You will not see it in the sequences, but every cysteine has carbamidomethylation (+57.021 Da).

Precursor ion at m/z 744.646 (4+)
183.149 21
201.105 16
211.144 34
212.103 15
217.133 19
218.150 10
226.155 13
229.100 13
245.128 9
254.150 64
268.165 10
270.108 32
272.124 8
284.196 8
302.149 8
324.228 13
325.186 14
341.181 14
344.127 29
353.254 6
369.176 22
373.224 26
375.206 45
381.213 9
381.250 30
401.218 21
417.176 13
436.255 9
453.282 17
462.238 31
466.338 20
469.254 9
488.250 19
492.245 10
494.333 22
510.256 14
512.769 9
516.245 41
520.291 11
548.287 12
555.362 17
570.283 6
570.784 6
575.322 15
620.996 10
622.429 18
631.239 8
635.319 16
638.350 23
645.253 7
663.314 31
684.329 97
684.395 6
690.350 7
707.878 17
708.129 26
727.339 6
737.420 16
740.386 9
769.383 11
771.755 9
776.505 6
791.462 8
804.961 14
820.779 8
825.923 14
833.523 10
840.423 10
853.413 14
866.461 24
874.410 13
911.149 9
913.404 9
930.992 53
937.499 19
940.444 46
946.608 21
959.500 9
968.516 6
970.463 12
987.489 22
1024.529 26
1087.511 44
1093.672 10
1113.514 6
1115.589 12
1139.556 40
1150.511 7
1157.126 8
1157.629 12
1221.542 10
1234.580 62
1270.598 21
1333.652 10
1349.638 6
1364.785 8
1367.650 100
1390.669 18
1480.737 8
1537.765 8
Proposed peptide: FPGDVFPNLKPLLGLPMDSAEVKEYAK
Chance of being right: 0.99
Could also be: nothing close
PTMs: none | Share of listed intensity explained: 65% | Bonds covered: 23 of 26 | From protein: Heat shock protein 70-like protein (CTHT_0015230, G0S1X9) | Location: 95-121 | Observed mass: 2974.555 Da
Matched peaks:
mz,ion
183.149,internal PL-28
201.105,internal PM-28
211.144,internal PL
212.103,internal PN
217.133,a2
218.150,y2
226.155,internal KP
229.100,internal PM
245.128,b2
268.165,internal GLP
270.108,internal PGD
272.124,internal GDV
284.196,internal LLG
302.149,b3
324.228,internal PLL
325.186,internal PNL
344.127,internal PMD
369.176,internal PGDV
381.213,y3
381.250,internal PLLG
417.176,b4
453.282,internal PNLK
469.254,y8^2
488.250,a5
492.245,y4-18
494.333,internal PLLGL
510.256,y4
512.769,y9^2
516.245,b5
570.283,y10^2
570.784,y10^2 13C
620.996,y17^3
631.239,internal PMDSAE
635.319,a6
638.350,y5
663.314,b6
684.329,y12^2
707.878,y26^4
708.129,y26^4 13C
737.420,y6
740.386,parent-17^4
769.383,y14^2
771.755,y21^3
804.961,b15^2
820.779,y22^3
825.923,y15^2
866.461,y7
874.410,b8
911.149,y25^3
930.992,y17^2
937.499,y8
959.500,a9
970.463,b9-17
987.489,b9
1024.529,y9
1115.589,b10
1139.556,y10
1157.126,y21^2
1157.629,y21^2 13C
1270.598,y11
1349.638,y12-18
1367.650,y12
1480.737,y13
1537.765,y14

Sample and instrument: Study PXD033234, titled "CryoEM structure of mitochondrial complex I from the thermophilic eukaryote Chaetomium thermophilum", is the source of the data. Sample: Thermochaetoides thermophila. Mitochondrial complex I was purified from the thermophilic fungus Chaetomium thermophilum for a cryo-EM structure study. A single proteomic run checks the protein composition of the purified complex. Peptides were generated by digestion with trypsin. Recorded with HCD fragmentation (instrument: Orbitrap Fusion Lumos).